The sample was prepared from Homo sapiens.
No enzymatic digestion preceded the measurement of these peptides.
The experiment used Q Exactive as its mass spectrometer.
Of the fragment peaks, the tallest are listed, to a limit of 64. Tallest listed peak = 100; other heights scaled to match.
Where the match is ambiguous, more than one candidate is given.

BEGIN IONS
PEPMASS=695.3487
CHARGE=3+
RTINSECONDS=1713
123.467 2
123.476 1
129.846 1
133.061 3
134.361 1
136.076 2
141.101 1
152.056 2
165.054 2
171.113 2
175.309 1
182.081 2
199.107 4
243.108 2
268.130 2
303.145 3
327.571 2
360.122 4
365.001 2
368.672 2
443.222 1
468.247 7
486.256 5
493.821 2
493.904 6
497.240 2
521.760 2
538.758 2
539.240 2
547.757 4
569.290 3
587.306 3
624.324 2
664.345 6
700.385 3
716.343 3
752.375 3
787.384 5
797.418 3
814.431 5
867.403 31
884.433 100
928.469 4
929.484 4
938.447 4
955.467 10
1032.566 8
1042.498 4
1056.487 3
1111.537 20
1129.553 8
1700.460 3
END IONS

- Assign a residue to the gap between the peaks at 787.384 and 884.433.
  The two peaks differ by 97.049; this matches proline (P), residue mass 97.053.

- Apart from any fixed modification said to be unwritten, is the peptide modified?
  Nope.

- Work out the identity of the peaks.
  133.06 is y(1) +N, 716.34 is y(6), 787.38 is y(7) +A, 884.43 is y(8) +P, 955.47 is y(9) +A, 521.76 is y(10)++ +S, 199.11 is b(2) +TP, 486.26 is b(5) +STV, 587.31 is b(6) +T, 700.39 is b(7) +L, 814.43 is b(8) +N, 928.47 is b(9) +N, 1042.50 is b(10) +N, 1129.55 is b(11) +S, 243.11 is y(2)-H2O, 867.40 is y(8)-NH3, 938.45 is y(9)-NH3, 268.13 is b(3)-H2O, 468.25 is b(5)-H2O, 569.29 is b(6)-H2O, 797.42 is b(8)-NH3, 1111.54 is b(11)-H2O, 171.11 is a(2), 443.22 is internal TLNN, 624.32 is internal PANRAN

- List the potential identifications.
  TPSTVTLNNNSAPANRANQN (very strong)